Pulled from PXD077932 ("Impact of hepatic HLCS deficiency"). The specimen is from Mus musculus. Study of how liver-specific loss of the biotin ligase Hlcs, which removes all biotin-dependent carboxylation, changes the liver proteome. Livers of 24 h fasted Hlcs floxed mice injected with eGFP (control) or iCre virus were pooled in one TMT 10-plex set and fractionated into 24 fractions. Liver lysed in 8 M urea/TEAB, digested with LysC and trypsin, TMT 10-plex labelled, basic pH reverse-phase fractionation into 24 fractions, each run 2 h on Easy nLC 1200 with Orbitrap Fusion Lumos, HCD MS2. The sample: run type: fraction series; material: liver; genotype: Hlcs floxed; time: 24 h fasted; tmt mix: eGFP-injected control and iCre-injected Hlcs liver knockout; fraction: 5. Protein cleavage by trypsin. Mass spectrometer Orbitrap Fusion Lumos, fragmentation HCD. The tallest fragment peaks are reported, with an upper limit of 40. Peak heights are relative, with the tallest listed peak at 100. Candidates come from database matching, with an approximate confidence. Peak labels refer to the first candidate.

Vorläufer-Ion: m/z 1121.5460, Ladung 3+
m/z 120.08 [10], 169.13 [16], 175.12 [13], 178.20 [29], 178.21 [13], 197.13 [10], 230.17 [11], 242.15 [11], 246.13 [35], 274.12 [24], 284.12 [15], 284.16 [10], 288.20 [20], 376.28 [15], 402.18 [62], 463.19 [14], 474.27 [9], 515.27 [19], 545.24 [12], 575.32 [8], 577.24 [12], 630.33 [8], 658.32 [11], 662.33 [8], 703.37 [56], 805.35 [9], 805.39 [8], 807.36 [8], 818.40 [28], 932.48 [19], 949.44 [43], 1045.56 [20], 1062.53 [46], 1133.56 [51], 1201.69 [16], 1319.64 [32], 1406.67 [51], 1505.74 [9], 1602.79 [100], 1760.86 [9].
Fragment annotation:
m/z 175.12: y1
m/z 288.20: y2
m/z 474.27: y4
m/z 575.32: y5
m/z 703.37: y6
m/z 818.40: y7
m/z 949.44: y8
m/z 1062.53: y9
m/z 1133.56: y10
m/z 1406.67: y12
m/z 1505.74: y13
m/z 274.12: b2
m/z 402.18: b3
m/z 515.27: b4
m/z 662.33: b5
m/z 1319.64: b11
m/z 246.13: a2
m/z 169.13: PV-28 internal
m/z 197.13: PV internal
m/z 242.15: IQ internal
m/z 284.12: GPE internal
m/z 284.16: PVS internal
m/z 545.24: PSSC(+57.02)L internal
m/z 658.32: PSSC(+57.02)LL internal
m/z 120.08: Imm-F
Match: C(+57.02)IQIFPSSC(+57.02)LLGPEGTPVSWALMDQTGEIR [99%]
Chemical formula: C147H232N38O46S3; Precursor error: +0.5 ppm; Protein: Glycine N-acyltransferase-like protein (Gm4952, Q5FW57); Location: 200-229; Species: Mus musculus; Stretches of unproven order: C1-I2, P6-L11, G12-P17, S19-W20, G27-E28